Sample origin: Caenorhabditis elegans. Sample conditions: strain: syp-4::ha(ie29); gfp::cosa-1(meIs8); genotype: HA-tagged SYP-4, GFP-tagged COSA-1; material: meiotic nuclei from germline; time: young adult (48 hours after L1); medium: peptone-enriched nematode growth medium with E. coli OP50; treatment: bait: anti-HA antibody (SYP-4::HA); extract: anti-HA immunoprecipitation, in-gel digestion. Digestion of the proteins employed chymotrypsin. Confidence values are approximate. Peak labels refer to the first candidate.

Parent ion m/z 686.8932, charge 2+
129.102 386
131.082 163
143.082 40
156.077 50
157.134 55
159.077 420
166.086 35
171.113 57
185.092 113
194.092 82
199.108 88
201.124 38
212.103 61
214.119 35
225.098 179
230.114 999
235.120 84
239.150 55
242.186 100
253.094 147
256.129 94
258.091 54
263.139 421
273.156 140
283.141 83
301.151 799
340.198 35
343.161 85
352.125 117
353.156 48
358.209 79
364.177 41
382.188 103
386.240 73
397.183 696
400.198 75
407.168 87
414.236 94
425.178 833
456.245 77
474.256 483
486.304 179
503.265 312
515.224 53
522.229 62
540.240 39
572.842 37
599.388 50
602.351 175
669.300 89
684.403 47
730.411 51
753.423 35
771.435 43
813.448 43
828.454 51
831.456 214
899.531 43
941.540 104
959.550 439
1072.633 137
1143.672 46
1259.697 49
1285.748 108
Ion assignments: 474.256 (y(5)); 602.351 (y(6) +K); 730.411 (y(7) +Q); 831.456 (y(8) +T); 959.550 (y(9) +K); 1072.633 (y(10) +I); 1143.672 (y(11) +A); 1285.748 (y(13) +AA); 159.077 (b(2) +SA); 230.114 (b(3) +A); 301.151 (b(4) +A); 414.236 (b(5) +I); 771.435 (b(8) +KTQ); 899.531 (b(9) +K); 201.124 (y(2)-H2O); 456.245 (y(5)-H2O); 813.448 (y(8)-H2O); 941.540 (y(9)-H2O); 212.103 (b(3)-H2O); 283.141 (b(4)-H2O); 753.423 (b(8)-H2O); 131.082 (a(2)); 273.156 (a(4)); 386.240 (a(5)); 143.082 (AA internal); 171.113 (PT-CO internal); 199.108 (PT internal); 214.119 (AAA internal); 242.186 (IK internal); 256.129 (PTG internal); 340.198 (KTQ-H2O internal); 343.161 (PTGS internal); 358.209 (KTQ internal); 486.304 (KTQK internal)
Interpretation: SAAAIKTQKPTGSL
Est. probability: 0.99
PTMs: none
Theoretical neutral mass: 1371.7722 Da
Mass error: -0.2 ppm
Share of listed intensity explained: 56%
Source protein: Peptidase M16 N-terminal domain-containing protein (ucr-2.3, Q9TZ33)
Protein's organism: Caenorhabditis elegans
Observed mass: 1371.772 Da